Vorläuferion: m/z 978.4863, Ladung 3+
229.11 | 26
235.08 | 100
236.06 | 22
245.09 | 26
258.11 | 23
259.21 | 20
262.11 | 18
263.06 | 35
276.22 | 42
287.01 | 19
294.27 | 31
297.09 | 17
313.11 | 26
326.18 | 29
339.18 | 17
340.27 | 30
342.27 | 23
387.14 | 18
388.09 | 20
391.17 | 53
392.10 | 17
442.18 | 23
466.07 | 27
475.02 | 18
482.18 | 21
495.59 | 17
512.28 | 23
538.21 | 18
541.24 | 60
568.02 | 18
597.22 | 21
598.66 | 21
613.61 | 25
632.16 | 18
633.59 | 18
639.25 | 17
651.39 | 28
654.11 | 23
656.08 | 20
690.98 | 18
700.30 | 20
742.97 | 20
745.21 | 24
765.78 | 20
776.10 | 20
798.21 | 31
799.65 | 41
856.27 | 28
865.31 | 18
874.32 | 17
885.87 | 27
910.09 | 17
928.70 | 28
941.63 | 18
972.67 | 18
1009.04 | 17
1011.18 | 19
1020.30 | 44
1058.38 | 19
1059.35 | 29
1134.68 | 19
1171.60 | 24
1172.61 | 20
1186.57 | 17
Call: DFQFENNGSLAIK[Butyryl]EVLMALNYGDFK (prob. 60%)
Precursor neutral mass: 2932.437 Da
Marked peaks: a2 at 235.08; b2-H2O at 245.09; b2 at 263.06; y2-H2O at 276.22; y2 at 294.27; b3 at 391.17; b3 M+1 at 392.10; y4 at 466.07; b4 at 538.21; y12(2+) at 700.30; y13(2+) or y21(3+) at 799.65; y7 or y14(2+) at 856.27; parent-H2O(3+) at 972.67; y18(2+) at 1020.30; y9 at 1058.38; y10 at 1171.60; y10 M+1 at 1172.61

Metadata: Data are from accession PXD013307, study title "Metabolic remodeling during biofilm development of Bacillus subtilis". Species of origin: Bacillus subtilis subsp. subtilis NCIB 3610 = ATCC 6051 = DSM 10. Recorded for this sample: strain: NCIB 3610; material: pellicle biofilm cells; time: 28 h. Proteins were digested with trypsin. Fragment ions were generated by HCD. Fragment tolerance: 0.5 m/z.